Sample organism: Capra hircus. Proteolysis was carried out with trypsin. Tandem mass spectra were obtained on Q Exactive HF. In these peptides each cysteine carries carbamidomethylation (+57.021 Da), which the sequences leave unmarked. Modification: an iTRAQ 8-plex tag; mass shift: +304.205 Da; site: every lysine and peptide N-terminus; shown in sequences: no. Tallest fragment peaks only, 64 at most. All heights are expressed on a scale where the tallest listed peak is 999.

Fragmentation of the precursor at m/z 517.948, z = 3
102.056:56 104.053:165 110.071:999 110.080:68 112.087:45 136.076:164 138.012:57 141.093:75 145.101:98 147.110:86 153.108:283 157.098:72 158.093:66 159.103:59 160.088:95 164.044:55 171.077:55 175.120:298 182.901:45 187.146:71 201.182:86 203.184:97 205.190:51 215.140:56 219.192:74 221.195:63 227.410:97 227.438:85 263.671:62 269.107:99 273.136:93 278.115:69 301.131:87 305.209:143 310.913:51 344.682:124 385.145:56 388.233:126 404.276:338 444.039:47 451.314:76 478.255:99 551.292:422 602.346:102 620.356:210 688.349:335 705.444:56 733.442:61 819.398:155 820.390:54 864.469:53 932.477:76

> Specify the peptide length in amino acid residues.
Peptide length = 10 residues.

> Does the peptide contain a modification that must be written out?
Yes, modified as follows: deamidation on N2.

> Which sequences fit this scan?
1. VN[Deamidated]TLMHYNVR, 0.95

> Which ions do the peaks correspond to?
{"y1 +R": 175.12, "y3 +NV": 388.23, "y4 +Y": 551.29, "y5 +H": 688.35, "y5 2+": 344.68, "y6 +M": 819.40, "y7 +L": 932.48, "b1 +V": 404.28, "b3 +N[Deamidated]T": 620.36, "b4 +L": 733.44, "b5 +M": 864.47, "y1-NH3": 158.09, "b3-H2O": 602.35, "a4": 705.44, "internal TL-CO": 187.15, "internal TL": 215.14, "internal MH": 269.11, "internal HY-CO": 273.14, "internal YN": 278.12, "internal HY": 301.13, "imm(M)": 104.05, "imm(H)": 110.07, "imm(R-NH3)": 112.09, "imm(Y)": 136.08}

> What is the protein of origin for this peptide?
Uncharacterized protein (LOC108633277, A0A452EKQ2), residues 324 to 333; number of other genes with the same peptide: 2.